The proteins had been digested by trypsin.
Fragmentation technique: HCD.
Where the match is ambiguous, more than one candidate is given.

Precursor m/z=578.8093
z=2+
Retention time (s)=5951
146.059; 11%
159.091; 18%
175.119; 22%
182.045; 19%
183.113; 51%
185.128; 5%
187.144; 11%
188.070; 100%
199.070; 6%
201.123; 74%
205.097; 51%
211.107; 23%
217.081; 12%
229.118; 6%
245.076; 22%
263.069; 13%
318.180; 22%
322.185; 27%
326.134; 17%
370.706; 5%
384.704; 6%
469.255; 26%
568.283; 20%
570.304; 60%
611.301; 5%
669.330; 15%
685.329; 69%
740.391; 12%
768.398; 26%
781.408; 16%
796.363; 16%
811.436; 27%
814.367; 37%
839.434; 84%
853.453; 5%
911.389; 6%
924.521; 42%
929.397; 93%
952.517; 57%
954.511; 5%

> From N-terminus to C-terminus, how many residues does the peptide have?
Its length is 10 residues.

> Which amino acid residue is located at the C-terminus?
W (tryptophan).

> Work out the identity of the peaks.
839.434 b8+ | 952.517 b9+ | 205.097 y1+ | 924.521 a9+ | 811.436 a8+ | 768.398 b7+ | 318.180 y2+ | 568.283 b5+ | 159.091 imm(W) | 669.330 b6+ | 384.704 b7++

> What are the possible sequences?
AQRPDTVALW - almost certain

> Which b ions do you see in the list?
b5, b6, b7, b8 and b9.